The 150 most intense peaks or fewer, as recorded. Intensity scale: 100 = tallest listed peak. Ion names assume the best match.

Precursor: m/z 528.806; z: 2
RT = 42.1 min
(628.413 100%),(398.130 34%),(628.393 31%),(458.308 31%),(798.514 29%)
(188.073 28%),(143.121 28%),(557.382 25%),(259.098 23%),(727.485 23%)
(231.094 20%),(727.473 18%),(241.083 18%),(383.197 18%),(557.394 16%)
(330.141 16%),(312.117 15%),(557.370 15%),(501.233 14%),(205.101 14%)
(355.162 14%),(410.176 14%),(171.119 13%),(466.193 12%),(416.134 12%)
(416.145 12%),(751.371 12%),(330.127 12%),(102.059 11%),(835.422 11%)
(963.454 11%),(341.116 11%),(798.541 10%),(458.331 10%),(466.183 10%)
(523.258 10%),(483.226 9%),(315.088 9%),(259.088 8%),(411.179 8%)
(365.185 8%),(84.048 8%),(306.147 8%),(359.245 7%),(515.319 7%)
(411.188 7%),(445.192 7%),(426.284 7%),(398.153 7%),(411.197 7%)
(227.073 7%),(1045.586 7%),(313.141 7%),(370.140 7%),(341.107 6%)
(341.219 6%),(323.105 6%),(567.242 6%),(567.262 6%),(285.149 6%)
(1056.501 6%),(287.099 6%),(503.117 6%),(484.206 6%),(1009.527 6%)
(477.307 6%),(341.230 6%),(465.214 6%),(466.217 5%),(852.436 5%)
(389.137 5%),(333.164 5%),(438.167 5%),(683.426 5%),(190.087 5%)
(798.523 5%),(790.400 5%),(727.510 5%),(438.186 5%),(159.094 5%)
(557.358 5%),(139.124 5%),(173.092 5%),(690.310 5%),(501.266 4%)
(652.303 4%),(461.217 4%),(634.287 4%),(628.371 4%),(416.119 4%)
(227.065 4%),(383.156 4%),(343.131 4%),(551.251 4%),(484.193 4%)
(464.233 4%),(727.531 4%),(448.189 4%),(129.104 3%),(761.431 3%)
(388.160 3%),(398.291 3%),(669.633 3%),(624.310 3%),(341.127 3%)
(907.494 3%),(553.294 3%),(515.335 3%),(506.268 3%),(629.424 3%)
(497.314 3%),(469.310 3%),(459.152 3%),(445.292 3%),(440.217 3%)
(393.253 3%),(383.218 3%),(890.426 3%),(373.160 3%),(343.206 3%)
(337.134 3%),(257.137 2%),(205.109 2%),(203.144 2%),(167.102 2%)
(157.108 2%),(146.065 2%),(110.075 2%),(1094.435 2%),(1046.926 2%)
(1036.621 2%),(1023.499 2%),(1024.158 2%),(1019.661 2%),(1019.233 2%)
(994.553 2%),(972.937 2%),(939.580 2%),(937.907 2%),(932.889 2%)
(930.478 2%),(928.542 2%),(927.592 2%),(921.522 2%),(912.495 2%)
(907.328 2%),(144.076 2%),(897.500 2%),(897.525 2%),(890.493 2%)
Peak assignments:
359.245 → y3 +RAL
458.308 → y4 +V
557.382 → y5 +V
628.413 → y6 +A
727.485 → y7 +V
798.523 → y8 +A
259.088 → b2 +EE
330.127 → b3 +A
341.230 → y3-H2O
241.083 → b2-H2O
312.117 → b3-H2O
411.188 → b4-H2O
907.494 → b9-H2O
231.094 → a2
341.219 → int AVAV
426.284 → int AVVR
Top hit: EEAVAVVRAL
Reliability: near certain
PTMs: none
Elemental formula: C46H81N13O15
Matched intensity: 25%
Cleavages seen: 6 of 9
Organism: Homo sapiens

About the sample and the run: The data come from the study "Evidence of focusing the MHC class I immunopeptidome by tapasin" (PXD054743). Species: Homo sapiens. Conditions of this sample: strain: LCL 721.220; material: B-lymphoblast cell line; genotype: HLA-B*44:02 with tapasin; extract: MHC class I immunoaffinity purified peptides, acid eluted; fraction: 8. Digestion protocol: none (no protease). Mass spectrometer: TripleTOF 5600.